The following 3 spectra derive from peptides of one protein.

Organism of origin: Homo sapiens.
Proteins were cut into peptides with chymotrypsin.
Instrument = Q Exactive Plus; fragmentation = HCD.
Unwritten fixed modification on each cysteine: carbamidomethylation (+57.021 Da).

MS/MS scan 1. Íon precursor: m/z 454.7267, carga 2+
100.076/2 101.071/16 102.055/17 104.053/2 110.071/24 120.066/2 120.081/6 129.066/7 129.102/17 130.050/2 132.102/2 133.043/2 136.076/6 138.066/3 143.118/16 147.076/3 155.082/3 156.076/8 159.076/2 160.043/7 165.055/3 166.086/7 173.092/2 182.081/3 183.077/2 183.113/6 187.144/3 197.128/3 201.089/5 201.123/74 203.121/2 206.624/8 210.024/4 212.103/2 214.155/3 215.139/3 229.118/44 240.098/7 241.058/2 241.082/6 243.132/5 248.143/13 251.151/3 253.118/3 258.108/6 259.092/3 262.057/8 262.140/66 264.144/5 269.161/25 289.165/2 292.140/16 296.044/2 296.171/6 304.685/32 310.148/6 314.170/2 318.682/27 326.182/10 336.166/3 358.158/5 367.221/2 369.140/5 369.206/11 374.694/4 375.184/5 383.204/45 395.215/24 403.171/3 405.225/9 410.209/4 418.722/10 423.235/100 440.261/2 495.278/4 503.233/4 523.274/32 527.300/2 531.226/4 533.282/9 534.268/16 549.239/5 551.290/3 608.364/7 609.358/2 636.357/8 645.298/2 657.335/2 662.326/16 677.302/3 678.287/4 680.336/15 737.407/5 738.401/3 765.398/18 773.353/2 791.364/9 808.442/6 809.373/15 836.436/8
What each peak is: 132.102: y1, 269.161: y2, 326.182: y3, 423.235: y4, 551.290: y5, 680.336: y6, 809.373: y7, 229.118: b2, 358.158: b3, 251.151: y2-18, 405.225: y4-18, 534.268: y5-17, 662.326: y6-18, 791.364: y7-18, 201.123: a2, 292.140: internal-PGH, 101.071: immonium Q, 102.055: immonium E, 110.071: immonium H
Proposed peptide: VEEQPGHL
Certainty: 99%
Could also be: none

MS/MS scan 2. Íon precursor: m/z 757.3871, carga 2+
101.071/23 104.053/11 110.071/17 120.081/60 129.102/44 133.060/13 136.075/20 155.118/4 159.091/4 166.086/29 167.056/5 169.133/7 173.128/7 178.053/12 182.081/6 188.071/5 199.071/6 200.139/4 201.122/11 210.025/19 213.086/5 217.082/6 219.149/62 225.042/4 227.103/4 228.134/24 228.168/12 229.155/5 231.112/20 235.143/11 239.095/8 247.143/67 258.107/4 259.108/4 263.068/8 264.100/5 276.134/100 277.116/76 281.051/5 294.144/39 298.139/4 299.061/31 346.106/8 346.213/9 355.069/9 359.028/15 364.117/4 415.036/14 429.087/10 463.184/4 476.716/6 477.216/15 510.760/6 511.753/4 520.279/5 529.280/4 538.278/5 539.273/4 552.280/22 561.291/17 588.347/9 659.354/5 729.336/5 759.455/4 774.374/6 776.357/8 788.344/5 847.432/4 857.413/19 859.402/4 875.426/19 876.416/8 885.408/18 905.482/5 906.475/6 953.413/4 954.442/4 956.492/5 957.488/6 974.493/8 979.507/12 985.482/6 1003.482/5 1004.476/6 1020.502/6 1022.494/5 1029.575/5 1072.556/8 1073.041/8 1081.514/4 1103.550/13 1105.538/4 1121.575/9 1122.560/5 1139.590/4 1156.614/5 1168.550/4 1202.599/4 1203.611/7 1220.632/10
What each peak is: 166.086: y1, 294.144: y2, 1168.550: y10, 247.143: b2, 346.213: b3, 588.347: b5, 905.482: b8, 1020.502: b9, 510.760: b9(2+), 1121.575: b10, 561.291: b10(2+), 1220.632: b11, 276.134: y2-18, 277.116: y2-17, 1003.482: b9-17, 1103.550: b10-18, 552.280: b10-18(2+), 1203.611: b11-17, 219.149: a2, 346.106: internal-M[Oxidation]DT-18, 364.117: internal-M[Oxidation]DT, 463.184: internal-M[Oxidation]DTV, 101.071: immonium Q, 104.053: immonium M, 120.081: immonium F
Proposed peptide: VFVKNGIM[Oxidation]DTVQF
Certainty: 99%
Could also be: none

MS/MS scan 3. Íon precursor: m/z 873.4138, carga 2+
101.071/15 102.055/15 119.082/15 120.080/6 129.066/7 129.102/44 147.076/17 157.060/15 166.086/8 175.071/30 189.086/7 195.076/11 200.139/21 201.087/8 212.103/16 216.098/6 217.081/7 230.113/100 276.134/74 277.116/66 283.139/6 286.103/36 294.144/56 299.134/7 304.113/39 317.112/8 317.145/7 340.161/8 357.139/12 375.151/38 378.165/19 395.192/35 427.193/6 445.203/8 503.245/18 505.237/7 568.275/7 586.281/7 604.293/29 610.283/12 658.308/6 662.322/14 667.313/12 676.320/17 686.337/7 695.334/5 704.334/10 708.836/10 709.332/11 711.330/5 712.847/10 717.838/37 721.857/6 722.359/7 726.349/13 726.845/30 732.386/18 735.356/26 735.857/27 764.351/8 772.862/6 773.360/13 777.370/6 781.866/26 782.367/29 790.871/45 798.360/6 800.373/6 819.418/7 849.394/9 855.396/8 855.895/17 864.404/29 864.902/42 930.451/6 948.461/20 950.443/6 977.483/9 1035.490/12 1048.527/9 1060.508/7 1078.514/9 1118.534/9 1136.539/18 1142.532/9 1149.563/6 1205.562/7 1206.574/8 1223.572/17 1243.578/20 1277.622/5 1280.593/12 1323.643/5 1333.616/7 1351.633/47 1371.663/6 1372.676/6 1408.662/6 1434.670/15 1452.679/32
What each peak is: 166.086: y1, 294.144: y2, 395.192: y3, 610.283: y6, 711.330: y7, 798.360: y8, 1142.532: y11, 1243.578: y12, 1371.663: y13, 686.337: y13(2+), 721.857: y14(2+), 175.071: b2, 304.113: b3, 375.151: b4, 503.245: b5, 604.293: b6, 732.386: b7, 819.418: b8, 948.461: b9, 1035.490: b10, 1136.539: b11, 1223.572: b12, 1280.593: b13, 1351.633: b14, 676.320: b14(2+), 1452.679: b15, 726.845: b15(2+), 790.871: b16(2+), 276.134: y2-18, 277.116: y2-17, 378.165: y3-17, 505.237: y5-18, 712.847: y14-18(2+), 777.370: y15-18(2+), 157.060: b2-18, 286.103: b3-18, 357.139: b4-18, 586.281: b6-18, 930.451: b9-18, 1118.534: b11-18, 1205.562: b12-18, 1333.616: b14-18, 667.313: b14-18(2+), 1434.670: b15-18, 717.838: b15-18(2+), 781.866: b16-18(2+), 147.076: a2, 1323.643: a14, 864.404: p-18(2+), 864.902: p-17(2+), 129.066: internal-GA, 189.086: internal-ST, 200.139: internal-AK, 201.087: internal-EA, 212.103: internal-TQ-18, 216.098: internal-SGA, 217.081: internal-SE, 230.113: internal-TQ, 317.145: internal-TSGA, 101.071: immonium Q, 102.055: immonium E, 120.080: immonium F, 722.359: y14(2+) 13C, 782.367: b16-18(2+) 13C, 1206.574: b12-18 13C, 1372.676: y13 13C
Proposed peptide: SSEAKTKSESTSGATQF
Certainty: 99%
Could also be: none

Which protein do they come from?
MICOS complex subunit MIC27 (APOOL, Q6UXV4).

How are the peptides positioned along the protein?
VEEQPGHL (54-61), VFVKNGIMDTVQF (84-96), SSEAKTKSESTSGATQF (228-244).

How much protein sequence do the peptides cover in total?
Coverage: 38 of 268 residues, 14%.